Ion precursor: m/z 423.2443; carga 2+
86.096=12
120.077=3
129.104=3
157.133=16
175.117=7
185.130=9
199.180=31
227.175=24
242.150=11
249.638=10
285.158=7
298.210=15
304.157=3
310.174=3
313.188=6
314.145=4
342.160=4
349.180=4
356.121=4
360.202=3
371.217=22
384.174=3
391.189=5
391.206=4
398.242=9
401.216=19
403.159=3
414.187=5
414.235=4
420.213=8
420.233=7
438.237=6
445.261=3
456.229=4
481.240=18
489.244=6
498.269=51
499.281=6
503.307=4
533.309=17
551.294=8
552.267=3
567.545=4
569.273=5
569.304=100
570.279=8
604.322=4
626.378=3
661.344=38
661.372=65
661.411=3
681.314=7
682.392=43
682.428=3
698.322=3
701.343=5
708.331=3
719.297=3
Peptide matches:
  AIGALASSR, confident, 99%
Elemental formula: C35H64N12O12
Error: -3.1 ppm
Explained intensity: 23%
Organism: Homo sapiens
Neutral mass: 844.474 Da
Peak assignments: 86.096 (imm L/I), 157.133 (a2), 175.117 (y1), 185.130 (b2), 242.150 (b3), 313.188 (b4), 349.180 (y3), 414.235 (p-H2O++), 420.213 (y4), 533.309 (y5), 661.372 (y7)

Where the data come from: The sample was taken from Homo sapiens. Digestion of the proteins employed trypsin. These spectra were measured on TripleTOF 5600.